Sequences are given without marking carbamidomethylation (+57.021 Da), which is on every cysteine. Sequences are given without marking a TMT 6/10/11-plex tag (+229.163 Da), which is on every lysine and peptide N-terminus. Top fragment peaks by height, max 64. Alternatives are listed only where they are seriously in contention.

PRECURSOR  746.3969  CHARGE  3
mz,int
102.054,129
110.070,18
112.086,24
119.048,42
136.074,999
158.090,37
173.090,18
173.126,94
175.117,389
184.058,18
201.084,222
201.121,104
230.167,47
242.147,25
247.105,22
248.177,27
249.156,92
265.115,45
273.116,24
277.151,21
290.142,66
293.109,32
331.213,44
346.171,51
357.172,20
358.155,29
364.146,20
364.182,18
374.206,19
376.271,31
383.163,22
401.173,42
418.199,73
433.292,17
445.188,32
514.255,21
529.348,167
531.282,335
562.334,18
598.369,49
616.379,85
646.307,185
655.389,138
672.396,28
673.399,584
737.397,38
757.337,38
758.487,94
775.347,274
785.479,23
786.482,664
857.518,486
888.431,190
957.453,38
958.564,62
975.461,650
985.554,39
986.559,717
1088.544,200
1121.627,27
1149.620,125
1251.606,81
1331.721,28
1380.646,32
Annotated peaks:
mz,ion
175.117,y1 +R
290.142,y2 +D
418.199,y3 +Q
531.282,y4 +L
646.307,y5 +D
775.347,y6 +E
888.431,y7 +L
975.461,y8 +S
1088.544,y9 +I
1251.606,y10 +Y
1380.646,y11 +E
331.213,b1 +T
529.348,b3 +VV
616.379,b4 +S
673.399,b5 +G
786.482,b6 +L
857.518,b7 +A
986.559,b8 +E
1149.620,b9 +Y
158.090,y1-NH3
273.116,y2-NH3
401.173,y3-NH3
514.255,y4-NH3
757.337,y6-H2O
957.453,y8-H2O
598.369,b4-H2O
655.389,b5-H2O
1331.721,b11-H2O
758.487,a6
958.564,a8
1121.627,a9
173.090,int. AE-CO
173.126,int. IS-CO
201.084,int. AE
201.121,int. IS
242.147,int. LQ
249.156,int. YI-CO
265.115,int. EY-CO
277.151,int. YI
293.109,int. EY
346.171,int. YIS-H2O
357.172,int. DLQ
358.155,int. LED
364.146,int. AEY
364.182,int. YIS
445.188,int. SLED
102.054,imm. E
112.086,imm. R-NH3
136.074,imm. Y
230.167,cleaved tag
Best hit: TVVSGLAEYISLEDLQDR
Reliability: 99%
Alternatives: n/a
Mods: only the fixed ones
Formula: C95[13C]4H162N23[15N]O34
Calculated monoisotopic mass: 2236.1790 Da
Bonds covered: 16 of 17
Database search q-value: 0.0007
Protein: Tyrosine--tRNA ligase (NEMVEDRAFT_v1g217910, A7SV20)
Location: 409-426
Organism: Nematostella vectensis
Observed mass: 2236.169 Da

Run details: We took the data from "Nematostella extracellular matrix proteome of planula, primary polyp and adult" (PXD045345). The sample was prepared from Nematostella vectensis. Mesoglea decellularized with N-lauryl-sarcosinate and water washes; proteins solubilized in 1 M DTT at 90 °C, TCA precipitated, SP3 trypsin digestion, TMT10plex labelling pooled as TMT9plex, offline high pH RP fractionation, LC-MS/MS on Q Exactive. Conditions of this sample: material: decellularized mesoglea (extracellular matrix). Enzyme: trypsin. What were the spectra measured on? Q Exactive.